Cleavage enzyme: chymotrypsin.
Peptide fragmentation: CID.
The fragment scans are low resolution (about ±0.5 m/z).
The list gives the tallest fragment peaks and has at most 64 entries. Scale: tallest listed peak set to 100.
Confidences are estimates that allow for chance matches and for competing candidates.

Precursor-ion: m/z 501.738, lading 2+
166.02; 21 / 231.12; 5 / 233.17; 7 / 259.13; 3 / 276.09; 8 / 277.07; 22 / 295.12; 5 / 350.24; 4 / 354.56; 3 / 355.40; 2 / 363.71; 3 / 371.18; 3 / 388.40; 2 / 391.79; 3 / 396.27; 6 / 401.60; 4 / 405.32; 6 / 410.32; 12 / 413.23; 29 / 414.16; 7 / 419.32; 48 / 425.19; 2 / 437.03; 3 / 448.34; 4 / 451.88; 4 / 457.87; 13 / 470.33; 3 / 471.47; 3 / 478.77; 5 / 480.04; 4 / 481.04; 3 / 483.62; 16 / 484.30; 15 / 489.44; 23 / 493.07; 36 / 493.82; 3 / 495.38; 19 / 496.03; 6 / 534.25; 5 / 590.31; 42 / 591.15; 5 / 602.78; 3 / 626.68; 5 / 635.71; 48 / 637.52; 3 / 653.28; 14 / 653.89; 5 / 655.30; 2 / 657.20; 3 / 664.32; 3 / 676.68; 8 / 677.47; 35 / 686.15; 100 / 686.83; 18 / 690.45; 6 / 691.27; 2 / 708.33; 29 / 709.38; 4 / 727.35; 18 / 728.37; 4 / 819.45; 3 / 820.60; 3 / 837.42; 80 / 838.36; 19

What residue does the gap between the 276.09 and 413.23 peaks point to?
Here the gap is 137.14, a match for histidine (H) with its residue mass of 137.06.

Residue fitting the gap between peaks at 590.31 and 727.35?
The residue mass of histidine (H) is 137.06, which matches the gap of 137.04.

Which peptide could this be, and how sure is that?
FQHPPTEF
Confidence in the match: 0.99
Could also be: none in contention

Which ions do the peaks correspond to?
{"y1": 166.02, "b2-NH3": 259.13, "b2": 276.09, "y2-H2O": 277.07, "y2": 295.12, "b3": 413.23, "b3 iso1": 414.16, "b7++ or y7-H2O++": 419.32, "parent-H2O++": 493.07, "y5": 590.31, "y5 iso1": 591.15, "b6": 708.33, "y6": 727.35, "y6 iso1": 728.37, "b7-H2O": 819.45, "b7": 837.42}